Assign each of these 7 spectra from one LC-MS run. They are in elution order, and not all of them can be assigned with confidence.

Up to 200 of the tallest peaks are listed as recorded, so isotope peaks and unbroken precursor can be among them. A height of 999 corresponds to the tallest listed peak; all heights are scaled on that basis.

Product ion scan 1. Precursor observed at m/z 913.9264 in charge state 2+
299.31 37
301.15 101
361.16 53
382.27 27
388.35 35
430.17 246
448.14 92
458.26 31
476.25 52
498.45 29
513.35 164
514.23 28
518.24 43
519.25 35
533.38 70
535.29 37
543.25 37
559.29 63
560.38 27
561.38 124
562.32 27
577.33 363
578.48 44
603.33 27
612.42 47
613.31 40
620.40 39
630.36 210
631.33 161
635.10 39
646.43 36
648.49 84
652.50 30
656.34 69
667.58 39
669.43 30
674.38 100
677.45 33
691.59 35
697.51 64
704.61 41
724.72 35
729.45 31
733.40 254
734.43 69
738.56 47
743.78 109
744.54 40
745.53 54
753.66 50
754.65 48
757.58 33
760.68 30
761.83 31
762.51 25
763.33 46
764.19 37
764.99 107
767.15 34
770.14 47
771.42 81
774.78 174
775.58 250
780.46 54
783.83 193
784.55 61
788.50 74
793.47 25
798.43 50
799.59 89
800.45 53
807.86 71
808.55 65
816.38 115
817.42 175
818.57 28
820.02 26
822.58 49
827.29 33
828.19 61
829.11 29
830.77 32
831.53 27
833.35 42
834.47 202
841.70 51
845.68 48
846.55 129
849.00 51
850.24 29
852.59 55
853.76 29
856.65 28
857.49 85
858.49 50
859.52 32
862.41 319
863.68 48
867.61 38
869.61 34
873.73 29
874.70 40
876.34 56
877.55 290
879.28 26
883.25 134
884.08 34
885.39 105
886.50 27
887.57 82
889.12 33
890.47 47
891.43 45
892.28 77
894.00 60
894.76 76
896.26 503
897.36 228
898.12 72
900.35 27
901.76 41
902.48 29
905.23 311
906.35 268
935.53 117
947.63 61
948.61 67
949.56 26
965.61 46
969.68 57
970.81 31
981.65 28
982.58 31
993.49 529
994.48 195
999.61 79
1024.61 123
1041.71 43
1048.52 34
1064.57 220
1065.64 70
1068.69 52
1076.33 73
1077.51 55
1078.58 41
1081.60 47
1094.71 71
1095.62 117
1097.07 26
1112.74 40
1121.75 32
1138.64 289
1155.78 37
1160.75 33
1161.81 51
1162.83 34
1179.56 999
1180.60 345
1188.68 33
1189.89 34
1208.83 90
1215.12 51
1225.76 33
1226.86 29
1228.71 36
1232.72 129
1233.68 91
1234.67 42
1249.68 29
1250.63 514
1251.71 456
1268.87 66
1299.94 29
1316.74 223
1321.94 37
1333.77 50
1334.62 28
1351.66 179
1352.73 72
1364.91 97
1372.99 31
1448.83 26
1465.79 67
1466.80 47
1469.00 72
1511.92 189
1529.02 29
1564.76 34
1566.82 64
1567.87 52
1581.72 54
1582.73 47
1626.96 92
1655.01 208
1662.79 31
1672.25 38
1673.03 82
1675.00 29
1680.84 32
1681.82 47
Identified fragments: 1179.56 -> y11, 993.49 -> y9, 1250.63 -> y12, 1251.71 -> y12 iso1, 577.33 -> y5 or b5, 1180.60 -> y11 iso1, 862.41 -> y8, 905.23 -> parent-H2O(2+), 733.40 -> y7, 1064.57 -> y10, 630.36 -> b6-H2O, 834.47 -> b8, 994.48 -> y9 iso1, 783.83 -> y15(2+), 1351.66 -> y13 or b13, 817.42 -> b8-NH3, 816.38 -> b8-H2O, 857.49 -> y16(2+), 648.49 -> b6, 1065.64 -> y10 iso1, 734.43 -> y7 iso1, 1465.79 -> y14, 1566.82 -> y15, 1581.72 -> b15, 361.16 -> y3, 1567.87 -> y15 iso1, 1582.73 -> b15 iso1, 763.33 -> b7, 620.40 -> a6, 1680.84 -> b16, 1662.79 -> b16-H2O, 818.57 -> b8-NH3 iso1
Proposed peptides:
1) IFTNTAN(deam)AMEGVTDDVK | 98%

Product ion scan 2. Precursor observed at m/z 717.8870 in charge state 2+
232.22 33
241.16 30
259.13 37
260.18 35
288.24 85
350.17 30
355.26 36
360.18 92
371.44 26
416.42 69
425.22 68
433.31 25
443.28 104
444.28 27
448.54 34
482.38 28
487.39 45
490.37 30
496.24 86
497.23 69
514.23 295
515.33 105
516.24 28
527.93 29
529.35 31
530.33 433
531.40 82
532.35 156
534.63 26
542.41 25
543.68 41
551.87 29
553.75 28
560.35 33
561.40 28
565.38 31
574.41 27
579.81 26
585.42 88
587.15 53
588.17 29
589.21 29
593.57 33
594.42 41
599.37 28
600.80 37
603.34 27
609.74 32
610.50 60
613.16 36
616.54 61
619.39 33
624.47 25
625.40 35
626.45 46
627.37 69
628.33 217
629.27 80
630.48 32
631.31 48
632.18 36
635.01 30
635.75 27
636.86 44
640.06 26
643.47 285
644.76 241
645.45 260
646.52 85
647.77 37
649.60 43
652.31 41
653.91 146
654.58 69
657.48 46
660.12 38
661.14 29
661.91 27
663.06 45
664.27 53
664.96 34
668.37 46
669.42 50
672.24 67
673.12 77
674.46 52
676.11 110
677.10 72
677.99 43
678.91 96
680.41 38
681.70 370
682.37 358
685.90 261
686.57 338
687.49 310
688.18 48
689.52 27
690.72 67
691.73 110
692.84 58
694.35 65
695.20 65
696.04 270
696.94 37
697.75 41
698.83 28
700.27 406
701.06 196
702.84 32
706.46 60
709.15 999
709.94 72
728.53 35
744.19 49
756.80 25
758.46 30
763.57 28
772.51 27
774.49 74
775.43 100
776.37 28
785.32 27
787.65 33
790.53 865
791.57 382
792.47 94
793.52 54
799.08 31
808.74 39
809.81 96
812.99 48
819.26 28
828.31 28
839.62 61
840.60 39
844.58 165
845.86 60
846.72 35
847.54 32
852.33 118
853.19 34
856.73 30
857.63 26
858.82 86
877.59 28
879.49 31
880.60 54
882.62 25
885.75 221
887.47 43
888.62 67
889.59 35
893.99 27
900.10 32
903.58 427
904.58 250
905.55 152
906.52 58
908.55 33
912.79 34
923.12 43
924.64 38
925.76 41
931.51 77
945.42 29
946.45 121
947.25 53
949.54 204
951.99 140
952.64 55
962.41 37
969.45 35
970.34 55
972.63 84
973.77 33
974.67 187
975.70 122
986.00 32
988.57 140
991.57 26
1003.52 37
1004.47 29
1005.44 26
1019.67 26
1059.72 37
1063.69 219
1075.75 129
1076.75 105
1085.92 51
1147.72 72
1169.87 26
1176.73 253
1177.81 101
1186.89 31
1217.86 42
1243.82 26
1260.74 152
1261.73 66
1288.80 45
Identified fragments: 709.15 -> parent-H2O(2+), 790.53 -> y6, 530.33 -> y4, 903.58 -> y7, 791.57 -> y6 iso1, 514.23 -> b5-H2O, 643.47 -> y5, 645.45 -> b6, 1176.73 -> y10, 904.58 -> y7 iso1, 628.33 -> b6-NH3, 974.67 -> y8, 532.35 -> b5, 1260.74 -> b11, 1075.75 -> y9, 975.70 -> y8 iso1, 1076.75 -> y9 iso1, 443.28 -> b4-H2O, 1177.81 -> y10 iso1, 775.43 -> b7-NH3, 360.18 -> b3, 646.52 -> b6 iso1, 288.24 -> y2, 531.40 -> y4 iso1, 629.27 -> b6-NH3 iso1, 774.49 -> b7-H2O, 1147.72 -> b10, 416.42 -> y3, 627.37 -> b6-H2O, 1261.73 -> b11 iso1, 626.45 -> y5-NH3, 259.13 -> b2, 241.16 -> b2-H2O, 776.37 -> b7-NH3 iso1, 1019.67 -> b9, 433.31 -> a4
Proposed peptides:
1) (cam)-SNTTAIFINQIR | 45%

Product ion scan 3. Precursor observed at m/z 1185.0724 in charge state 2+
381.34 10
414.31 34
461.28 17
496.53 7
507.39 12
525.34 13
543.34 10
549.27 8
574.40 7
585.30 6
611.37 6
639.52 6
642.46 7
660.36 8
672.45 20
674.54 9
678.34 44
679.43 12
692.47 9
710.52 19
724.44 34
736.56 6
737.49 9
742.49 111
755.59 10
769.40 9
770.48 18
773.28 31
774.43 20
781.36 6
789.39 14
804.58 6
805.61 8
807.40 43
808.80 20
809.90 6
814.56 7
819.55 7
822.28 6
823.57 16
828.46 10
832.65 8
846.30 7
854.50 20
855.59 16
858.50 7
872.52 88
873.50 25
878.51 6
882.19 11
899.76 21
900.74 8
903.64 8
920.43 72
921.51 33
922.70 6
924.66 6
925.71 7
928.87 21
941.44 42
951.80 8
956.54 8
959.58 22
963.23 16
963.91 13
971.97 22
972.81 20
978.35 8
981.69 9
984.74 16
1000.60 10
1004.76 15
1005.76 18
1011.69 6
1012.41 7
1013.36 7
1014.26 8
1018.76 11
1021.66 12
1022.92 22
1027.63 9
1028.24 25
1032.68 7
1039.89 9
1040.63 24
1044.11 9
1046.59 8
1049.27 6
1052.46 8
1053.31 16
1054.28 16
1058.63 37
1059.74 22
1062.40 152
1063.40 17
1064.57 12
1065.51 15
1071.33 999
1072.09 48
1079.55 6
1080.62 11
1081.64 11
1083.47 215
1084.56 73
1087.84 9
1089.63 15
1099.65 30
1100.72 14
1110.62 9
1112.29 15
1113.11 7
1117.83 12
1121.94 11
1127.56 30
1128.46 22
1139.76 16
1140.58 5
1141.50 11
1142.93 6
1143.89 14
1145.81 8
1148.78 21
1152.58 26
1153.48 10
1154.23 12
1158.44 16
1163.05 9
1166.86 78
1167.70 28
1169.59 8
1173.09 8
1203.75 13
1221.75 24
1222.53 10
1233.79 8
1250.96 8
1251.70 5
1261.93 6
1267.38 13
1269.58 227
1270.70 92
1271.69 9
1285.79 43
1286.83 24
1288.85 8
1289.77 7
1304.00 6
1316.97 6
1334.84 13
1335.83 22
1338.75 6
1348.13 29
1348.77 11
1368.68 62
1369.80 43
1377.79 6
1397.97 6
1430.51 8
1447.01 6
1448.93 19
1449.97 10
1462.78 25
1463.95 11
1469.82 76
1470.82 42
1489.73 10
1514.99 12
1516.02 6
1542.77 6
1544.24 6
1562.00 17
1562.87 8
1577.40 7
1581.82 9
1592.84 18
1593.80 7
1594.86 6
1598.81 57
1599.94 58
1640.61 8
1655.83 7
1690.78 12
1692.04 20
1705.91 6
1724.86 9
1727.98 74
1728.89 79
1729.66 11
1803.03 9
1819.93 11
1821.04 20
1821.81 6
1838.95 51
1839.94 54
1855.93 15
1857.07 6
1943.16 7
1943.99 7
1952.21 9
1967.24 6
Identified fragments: 1071.33 -> y18(2+), 1269.58 -> y10, 1083.47 -> y8, 1062.40 -> y18-H2O(2+), 742.49 -> a7, 1270.70 -> y10 iso1, 1728.89 -> y14 iso1, 1469.82 -> y12, 1727.98 -> y14, 1084.56 -> y8 iso1, 920.43 -> y7, 1368.68 -> y11, 1599.94 -> y13 iso1, 1598.81 -> y13, 1839.94 -> y15-NH3 iso1, 1838.95 -> y15-NH3, 678.34 -> y5, 807.40 -> y6, 1285.79 -> b12, 1369.80 -> y11 iso1, 1470.82 -> y12 iso1, 921.51 -> y7 iso1, 1127.56 -> y19(2+), 1099.65 -> b10, 1286.83 -> b12 iso1, 971.97 -> y16(2+), 1100.72 -> b10 iso1, 679.43 -> y5 iso1
Proposed peptides:
1) NIPTSKEETVSVYLEEMDQR with an M+1 precursor | 99%

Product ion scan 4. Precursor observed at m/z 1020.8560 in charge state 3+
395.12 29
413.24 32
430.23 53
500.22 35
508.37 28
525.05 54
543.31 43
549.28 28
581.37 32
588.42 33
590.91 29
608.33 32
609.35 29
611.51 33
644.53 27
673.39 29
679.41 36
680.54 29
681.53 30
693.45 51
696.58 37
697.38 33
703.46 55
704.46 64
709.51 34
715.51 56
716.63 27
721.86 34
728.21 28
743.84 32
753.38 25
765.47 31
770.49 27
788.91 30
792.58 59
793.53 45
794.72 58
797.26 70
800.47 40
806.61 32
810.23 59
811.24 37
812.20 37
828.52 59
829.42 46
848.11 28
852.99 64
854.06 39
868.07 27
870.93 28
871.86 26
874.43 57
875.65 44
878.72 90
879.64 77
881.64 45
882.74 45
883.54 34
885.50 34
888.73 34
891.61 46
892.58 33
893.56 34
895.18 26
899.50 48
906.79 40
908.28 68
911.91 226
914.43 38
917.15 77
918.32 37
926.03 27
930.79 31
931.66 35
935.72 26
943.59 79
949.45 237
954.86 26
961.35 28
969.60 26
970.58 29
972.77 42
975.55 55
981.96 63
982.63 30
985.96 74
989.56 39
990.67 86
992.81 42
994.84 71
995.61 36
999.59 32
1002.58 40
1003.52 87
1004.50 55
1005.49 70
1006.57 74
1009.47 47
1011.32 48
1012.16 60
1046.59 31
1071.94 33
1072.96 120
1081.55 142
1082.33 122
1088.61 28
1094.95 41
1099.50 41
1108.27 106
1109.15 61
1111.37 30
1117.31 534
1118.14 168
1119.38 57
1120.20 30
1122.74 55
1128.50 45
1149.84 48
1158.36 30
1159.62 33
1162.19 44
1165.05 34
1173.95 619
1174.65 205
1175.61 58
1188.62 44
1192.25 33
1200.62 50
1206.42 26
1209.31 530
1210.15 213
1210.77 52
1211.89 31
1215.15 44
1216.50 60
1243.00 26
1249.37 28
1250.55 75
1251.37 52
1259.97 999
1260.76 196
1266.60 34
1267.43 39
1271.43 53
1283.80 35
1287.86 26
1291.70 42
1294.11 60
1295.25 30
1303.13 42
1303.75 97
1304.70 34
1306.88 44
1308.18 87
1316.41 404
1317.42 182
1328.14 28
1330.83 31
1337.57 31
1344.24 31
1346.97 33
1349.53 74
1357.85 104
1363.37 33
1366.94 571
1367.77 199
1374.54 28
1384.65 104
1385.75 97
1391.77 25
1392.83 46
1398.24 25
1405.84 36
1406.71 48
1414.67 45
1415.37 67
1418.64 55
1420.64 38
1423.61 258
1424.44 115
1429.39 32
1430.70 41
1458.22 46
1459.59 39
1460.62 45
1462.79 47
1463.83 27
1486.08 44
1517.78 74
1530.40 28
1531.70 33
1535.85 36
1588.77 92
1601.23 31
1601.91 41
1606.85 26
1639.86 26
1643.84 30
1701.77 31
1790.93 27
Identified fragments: 1259.97 -> y22(2+), 1173.95 -> y20(2+), 1366.94 -> y24(2+), 1117.31 -> y19(2+), 1209.31 -> y21(2+), 1316.41 -> y23(2+), 1423.61 -> y25(2+), 949.45 -> y25(3+), 911.91 -> y24(3+), 1081.55 -> y18(2+) or b11-H2O, 1072.96 -> y18-NH3(2+) or y18-H2O(2+), 1108.27 -> y19-H2O(2+), 1384.65 -> b25-NH3(2+) or b25-H2O(2+), 1357.85 -> y24-H2O(2+), 828.52 -> b8, 703.46 -> y5, 430.23 -> b4, 899.50 -> b9, 543.31 -> b5, 1046.59 -> y8
Proposed peptides:
1) TNLTLTAIAEAEKIEATDEDIDK(cam)ELEK | 15%
2) TNLTLTAIAEAEKIEATDEDIDKELE(cam)K | 15%
3) TNLTLTAIAEAEK(cam)IEATDEDIDKELEK | 10%
4) TNLTLTAIAEAEKIEATDE(cam)DIDKELEK | 10%
The doubt is over which residue is modified.

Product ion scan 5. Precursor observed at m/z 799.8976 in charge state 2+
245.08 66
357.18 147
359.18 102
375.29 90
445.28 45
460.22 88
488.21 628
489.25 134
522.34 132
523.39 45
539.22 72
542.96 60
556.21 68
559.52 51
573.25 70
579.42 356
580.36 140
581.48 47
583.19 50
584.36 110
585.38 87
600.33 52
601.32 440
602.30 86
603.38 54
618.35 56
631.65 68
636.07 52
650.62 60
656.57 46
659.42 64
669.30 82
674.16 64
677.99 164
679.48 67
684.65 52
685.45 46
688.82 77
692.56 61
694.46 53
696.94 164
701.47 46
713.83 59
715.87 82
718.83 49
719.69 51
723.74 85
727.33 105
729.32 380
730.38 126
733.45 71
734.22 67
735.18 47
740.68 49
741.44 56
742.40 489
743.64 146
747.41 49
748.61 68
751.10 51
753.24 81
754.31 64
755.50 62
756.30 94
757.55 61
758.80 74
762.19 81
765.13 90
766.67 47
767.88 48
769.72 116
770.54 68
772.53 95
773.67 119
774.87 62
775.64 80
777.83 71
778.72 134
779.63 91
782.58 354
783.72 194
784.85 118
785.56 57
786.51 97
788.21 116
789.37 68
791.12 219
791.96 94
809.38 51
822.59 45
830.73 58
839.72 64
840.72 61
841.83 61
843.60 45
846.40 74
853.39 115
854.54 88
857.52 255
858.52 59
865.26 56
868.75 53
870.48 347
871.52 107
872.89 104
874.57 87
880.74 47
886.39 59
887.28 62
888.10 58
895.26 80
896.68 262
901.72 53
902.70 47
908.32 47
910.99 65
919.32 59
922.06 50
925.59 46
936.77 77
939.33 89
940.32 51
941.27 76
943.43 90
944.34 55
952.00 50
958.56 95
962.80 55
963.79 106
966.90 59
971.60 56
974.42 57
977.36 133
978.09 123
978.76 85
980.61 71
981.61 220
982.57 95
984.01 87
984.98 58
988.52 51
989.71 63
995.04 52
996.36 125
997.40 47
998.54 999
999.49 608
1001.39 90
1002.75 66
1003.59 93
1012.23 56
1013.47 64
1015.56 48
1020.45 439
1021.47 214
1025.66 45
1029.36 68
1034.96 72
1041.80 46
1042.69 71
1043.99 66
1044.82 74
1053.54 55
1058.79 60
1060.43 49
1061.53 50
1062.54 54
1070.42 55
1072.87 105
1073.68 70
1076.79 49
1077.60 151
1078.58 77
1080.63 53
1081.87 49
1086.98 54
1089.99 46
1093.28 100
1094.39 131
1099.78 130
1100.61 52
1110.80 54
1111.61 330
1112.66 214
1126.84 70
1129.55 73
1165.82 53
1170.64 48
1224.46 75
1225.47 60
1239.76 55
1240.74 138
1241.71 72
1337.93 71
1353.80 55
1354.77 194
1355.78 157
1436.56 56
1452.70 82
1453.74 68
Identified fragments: 998.54 -> y8, 488.21 -> b4, 999.49 -> y8 iso1, 742.40 -> y6, 601.32 -> b5, 1020.45 -> b8, 729.32 -> b6, 579.42 -> y5, 870.48 -> y7, 1111.61 -> y9, 857.52 -> b7, 791.12 -> parent-H2O(2+), 1021.47 -> b8 iso1, 1112.66 -> y9 iso1, 1354.77 -> y11, 677.99 -> y11(2+), 1355.78 -> y11 iso1, 1077.60 -> b9, 580.36 -> y5 iso1, 1240.74 -> y10, 489.25 -> b4 iso1, 522.34 -> y4, 730.38 -> b6 iso1, 584.36 -> b5-NH3, 871.52 -> y7 iso1, 359.18 -> b3, 375.29 -> y3, 460.22 -> a4, 602.30 -> b5 iso1, 1452.70 -> b12, 1078.58 -> b9 iso1, 1241.71 -> y10 iso1, 1453.74 -> b12 iso1, 245.08 -> b2, 858.52 -> b7 iso1, 523.39 -> y4 iso1
Proposed peptides:
1) (+26)-FANEIQQYGFEVK | 90%

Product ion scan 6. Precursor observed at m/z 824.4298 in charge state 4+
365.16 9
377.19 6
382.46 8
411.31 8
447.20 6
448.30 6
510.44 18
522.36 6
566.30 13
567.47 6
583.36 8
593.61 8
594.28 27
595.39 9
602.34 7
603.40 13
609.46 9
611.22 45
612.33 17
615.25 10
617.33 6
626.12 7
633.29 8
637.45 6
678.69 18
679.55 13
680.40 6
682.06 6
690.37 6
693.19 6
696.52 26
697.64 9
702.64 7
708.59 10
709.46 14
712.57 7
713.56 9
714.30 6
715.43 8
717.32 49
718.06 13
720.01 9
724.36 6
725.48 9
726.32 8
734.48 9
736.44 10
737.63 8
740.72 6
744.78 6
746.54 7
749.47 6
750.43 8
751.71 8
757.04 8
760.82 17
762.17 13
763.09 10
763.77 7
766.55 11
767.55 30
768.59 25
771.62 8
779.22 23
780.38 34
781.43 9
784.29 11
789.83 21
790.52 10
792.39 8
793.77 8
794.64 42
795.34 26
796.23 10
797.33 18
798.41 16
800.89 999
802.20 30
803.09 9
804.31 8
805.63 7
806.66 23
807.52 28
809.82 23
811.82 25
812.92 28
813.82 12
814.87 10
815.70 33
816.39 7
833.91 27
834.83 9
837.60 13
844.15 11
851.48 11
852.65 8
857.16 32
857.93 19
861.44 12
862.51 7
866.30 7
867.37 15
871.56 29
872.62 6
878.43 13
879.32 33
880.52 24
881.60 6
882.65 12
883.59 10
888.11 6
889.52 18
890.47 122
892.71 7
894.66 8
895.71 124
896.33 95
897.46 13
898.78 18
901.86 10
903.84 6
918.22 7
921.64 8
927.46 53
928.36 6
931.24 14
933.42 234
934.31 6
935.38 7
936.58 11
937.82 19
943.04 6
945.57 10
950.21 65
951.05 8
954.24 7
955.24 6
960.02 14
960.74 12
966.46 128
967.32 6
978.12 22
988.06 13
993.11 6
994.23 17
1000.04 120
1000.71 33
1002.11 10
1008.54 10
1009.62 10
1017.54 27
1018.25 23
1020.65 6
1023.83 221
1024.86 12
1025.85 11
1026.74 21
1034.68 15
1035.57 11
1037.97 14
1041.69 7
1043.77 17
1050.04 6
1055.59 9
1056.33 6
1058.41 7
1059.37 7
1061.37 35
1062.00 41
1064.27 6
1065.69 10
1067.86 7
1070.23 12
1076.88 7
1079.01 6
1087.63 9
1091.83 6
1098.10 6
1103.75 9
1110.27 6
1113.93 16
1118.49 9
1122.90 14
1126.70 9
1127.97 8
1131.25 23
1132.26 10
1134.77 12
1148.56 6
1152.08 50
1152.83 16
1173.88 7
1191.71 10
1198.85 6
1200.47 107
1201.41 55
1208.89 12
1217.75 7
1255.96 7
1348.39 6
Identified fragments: 800.89 -> y22(3+), 895.71 -> y25(3+), 1200.47 -> y22(2+), 896.33 -> b8, 611.22 -> b5, 1062.00 -> b20(2+), 879.32 -> b8-NH3, 767.55 -> y7, 594.28 -> b5-NH3, 696.52 -> y6, 779.22 -> b7-H2O, 612.33 -> b5 iso1, 897.46 -> b8 iso1, 697.64 -> y6 iso1, 595.39 -> b5-NH3 iso1
Proposed peptides:
1) AFDNYN(deam)AVPPATGIVHQVNLEYLASVVHVR | 50%
2) AFDN(deam)YNAVPPATGIVHQVNLEYLASVVHVR | 40%
The doubt is over which residue is modified.

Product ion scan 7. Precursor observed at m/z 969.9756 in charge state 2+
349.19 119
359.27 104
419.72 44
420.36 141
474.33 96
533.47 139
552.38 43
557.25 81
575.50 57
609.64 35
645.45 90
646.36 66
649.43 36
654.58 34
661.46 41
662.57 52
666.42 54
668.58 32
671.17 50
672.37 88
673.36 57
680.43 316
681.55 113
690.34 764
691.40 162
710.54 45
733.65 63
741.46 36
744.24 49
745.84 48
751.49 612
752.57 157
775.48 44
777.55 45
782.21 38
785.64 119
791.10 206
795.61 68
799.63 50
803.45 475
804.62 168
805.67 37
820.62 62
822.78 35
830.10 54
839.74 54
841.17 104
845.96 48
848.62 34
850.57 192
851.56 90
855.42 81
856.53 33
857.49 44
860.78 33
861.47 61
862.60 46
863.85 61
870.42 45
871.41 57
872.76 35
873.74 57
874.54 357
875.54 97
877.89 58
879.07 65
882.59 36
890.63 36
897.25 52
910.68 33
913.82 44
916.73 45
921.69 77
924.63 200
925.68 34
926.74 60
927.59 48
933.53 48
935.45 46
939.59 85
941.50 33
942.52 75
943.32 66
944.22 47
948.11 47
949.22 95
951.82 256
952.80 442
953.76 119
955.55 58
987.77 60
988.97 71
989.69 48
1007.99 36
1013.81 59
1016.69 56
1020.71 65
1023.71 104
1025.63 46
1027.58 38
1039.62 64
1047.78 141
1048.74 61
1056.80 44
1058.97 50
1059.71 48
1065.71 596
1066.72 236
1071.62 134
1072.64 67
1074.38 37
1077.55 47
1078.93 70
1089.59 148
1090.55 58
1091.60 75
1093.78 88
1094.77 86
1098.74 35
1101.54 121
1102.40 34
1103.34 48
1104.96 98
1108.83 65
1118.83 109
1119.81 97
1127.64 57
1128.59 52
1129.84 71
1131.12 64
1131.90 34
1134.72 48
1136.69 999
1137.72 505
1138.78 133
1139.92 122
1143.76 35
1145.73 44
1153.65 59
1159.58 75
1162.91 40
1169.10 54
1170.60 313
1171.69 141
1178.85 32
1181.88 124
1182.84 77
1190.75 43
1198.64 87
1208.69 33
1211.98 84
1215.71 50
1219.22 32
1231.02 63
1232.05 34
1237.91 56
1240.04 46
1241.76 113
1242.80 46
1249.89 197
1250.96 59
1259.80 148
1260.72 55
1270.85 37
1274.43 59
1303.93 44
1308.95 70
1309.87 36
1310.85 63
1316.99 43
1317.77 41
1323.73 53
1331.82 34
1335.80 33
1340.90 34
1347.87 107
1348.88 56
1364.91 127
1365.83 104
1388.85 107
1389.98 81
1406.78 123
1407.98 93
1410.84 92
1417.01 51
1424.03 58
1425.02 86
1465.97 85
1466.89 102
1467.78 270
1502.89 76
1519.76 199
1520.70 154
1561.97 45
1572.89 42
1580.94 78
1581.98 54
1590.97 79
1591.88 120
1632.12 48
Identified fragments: 1136.69 -> y11, 690.34 -> b6, 751.49 -> y7, 1065.71 -> y10, 1137.72 -> y11 iso1, 803.45 -> b7, 874.54 -> b8, 680.43 -> y6, 1170.60 -> b11-H2O, 1066.72 -> y10 iso1, 791.10 -> y15(2+), 1519.76 -> b14, 1249.89 -> y12, 850.57 -> y8, 804.62 -> b7 iso1, 691.40 -> b6 iso1, 752.57 -> y7 iso1, 1520.70 -> b14 iso1, 1259.80 -> b12, 1089.59 -> b10, 1171.69 -> b11-H2O iso1, 420.36 -> y4, 533.47 -> y5, 1071.62 -> b10-H2O, 1364.91 -> y13, 1406.78 -> b13, 349.19 -> y3, 1241.76 -> b12-H2O, 681.55 -> y6 iso1, 359.27 -> b3, 1365.83 -> y13 iso1, 875.54 -> b8 iso1, 474.33 -> b4, 851.56 -> y8 iso1, 672.37 -> b6-H2O, 1465.97 -> y14, 557.25 -> b5-H2O, 1590.97 -> b15, 1580.94 -> y15, 1250.96 -> y12 iso1, 1090.55 -> b10 iso1, 1260.72 -> b12 iso1, 1581.98 -> y15 iso1, 1242.80 -> b12-H2O iso1, 775.48 -> a7, 857.49 -> b8-NH3, 1572.89 -> b15-H2O
Proposed peptides:
1) (+26)-FGQDTDIANTVAFLASDK | 85%

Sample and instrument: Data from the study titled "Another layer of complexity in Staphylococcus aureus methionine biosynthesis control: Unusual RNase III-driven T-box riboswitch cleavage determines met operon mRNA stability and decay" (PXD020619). In terms of species, the sample is from Staphylococcus aureus subsp. aureus str. Newman. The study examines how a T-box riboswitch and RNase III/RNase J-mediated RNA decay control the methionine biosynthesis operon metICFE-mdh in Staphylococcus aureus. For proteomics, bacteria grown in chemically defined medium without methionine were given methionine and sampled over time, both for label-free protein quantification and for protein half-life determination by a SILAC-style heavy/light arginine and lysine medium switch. The sample: strain: Newman; material: cells; medium: chemically defined medium without methionine; treatment: methionine addition after methionine deprivation; dose: 10 mM methionine; time: 240 min after methionine addition; method: Orbitrap Elite, label-free. The enzyme used for digestion was trypsin. The data were collected using CID fragmentation. MS2 resolution: low (0.5 m/z tolerance).